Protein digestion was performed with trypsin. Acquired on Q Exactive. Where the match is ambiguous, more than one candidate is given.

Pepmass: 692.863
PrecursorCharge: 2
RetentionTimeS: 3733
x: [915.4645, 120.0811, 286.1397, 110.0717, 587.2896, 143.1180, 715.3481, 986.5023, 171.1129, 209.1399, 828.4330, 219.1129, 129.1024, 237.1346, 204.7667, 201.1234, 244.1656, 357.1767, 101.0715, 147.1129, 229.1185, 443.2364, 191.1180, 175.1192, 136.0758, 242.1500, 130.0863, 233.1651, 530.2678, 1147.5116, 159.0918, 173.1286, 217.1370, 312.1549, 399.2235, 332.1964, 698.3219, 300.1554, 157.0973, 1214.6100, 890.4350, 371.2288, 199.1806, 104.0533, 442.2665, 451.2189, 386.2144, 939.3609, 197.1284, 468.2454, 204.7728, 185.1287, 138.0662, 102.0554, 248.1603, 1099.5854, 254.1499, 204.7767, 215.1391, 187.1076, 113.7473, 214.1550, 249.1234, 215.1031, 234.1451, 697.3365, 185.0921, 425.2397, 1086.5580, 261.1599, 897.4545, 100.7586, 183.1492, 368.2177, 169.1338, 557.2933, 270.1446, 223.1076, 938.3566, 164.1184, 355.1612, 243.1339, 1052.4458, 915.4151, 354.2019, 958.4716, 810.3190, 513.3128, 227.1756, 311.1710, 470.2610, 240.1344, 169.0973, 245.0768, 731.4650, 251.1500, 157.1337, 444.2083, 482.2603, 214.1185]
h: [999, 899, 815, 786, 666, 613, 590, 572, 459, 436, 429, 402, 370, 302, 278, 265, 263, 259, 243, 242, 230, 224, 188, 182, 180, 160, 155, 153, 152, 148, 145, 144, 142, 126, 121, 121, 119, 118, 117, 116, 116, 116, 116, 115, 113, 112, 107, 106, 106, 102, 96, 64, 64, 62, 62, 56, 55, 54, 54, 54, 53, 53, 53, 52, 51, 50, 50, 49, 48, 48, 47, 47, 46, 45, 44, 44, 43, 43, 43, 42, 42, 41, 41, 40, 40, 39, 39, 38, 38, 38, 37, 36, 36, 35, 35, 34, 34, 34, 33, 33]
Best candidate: GIDLASLQGSGPGGR (confidence 99%)
Monoisotopic mass: 1383.7106 Da | Matched intensity: 43% | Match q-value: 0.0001 | Neutral mass: 1383.711 Da | Order taken from the database: G1-I2, P12-G14
Fragment annotation: 175.1192 y1 +R, 386.2144 y4 +PGG, 443.2364 y5 +G, 530.2678 y6 +S, 587.2896 y7 +G, 715.3481 y8 +Q, 828.4330 y9 +L, 915.4645 y10 +S, 986.5023 y11 +A, 1099.5854 y12 +L, 1214.6100 y13 +D, 171.1129 b2 +GI, 286.1397 b3 +D, 399.2235 b4 +L, 470.2610 b5 +A, 557.2933 b6 +S, 697.3365 y8-H2O, 698.3219 y8-NH3, 897.4545 y10-H2O, 143.1180 a2, 371.2288 a4, 442.2665 a5, 300.1554 int. DLA, 101.0715 Q immonium